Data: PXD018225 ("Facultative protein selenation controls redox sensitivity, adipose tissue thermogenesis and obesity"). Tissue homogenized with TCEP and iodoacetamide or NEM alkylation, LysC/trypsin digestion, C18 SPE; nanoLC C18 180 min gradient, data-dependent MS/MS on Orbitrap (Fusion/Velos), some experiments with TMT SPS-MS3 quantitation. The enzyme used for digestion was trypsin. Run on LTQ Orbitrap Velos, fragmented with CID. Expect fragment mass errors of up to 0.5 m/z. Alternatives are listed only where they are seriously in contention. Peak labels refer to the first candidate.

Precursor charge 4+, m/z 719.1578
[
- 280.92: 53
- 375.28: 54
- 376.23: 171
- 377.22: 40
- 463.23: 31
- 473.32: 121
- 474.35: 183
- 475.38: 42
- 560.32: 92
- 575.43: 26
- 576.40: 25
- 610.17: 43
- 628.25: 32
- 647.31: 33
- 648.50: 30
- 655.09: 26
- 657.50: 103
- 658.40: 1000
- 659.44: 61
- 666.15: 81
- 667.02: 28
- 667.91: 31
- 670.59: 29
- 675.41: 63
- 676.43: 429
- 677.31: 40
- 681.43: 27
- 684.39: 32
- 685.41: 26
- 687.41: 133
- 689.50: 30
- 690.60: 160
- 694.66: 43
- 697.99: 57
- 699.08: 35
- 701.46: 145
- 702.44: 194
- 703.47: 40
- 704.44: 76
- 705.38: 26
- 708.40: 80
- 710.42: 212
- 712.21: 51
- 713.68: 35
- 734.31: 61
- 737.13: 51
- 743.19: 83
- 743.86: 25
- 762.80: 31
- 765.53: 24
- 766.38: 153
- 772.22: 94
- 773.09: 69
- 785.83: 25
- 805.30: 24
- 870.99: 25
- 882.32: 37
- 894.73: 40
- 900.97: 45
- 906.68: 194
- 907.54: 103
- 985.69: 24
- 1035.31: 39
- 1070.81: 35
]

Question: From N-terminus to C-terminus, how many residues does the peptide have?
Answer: Residues: 23.

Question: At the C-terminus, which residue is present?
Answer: K (lysine).

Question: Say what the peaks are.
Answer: {"376.23": "y1", "463.23": "y2", "560.32": "y3", "647.31": "y4", "805.30": "y6", "473.32": "b3", "690.60": "b17+++", "772.22": "b20+++", "676.43": "y19-H2O+++ or y19-NH3+++", "743.19": "b19+++ or y13++", "377.22": "y1 13C"}

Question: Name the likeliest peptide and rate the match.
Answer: (tmt)-TAAK(tmt)GEATAERPGEAAVASSPSK(tmt)
Chance of being right: 99%

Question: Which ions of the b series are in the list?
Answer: b3, b17 and b20.

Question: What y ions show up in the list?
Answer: y1, y2, y3, y4 and y6.

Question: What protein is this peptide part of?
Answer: Myristoylated alanine-rich C-kinase substrate (Marcks, P26645), residues 8 to 30.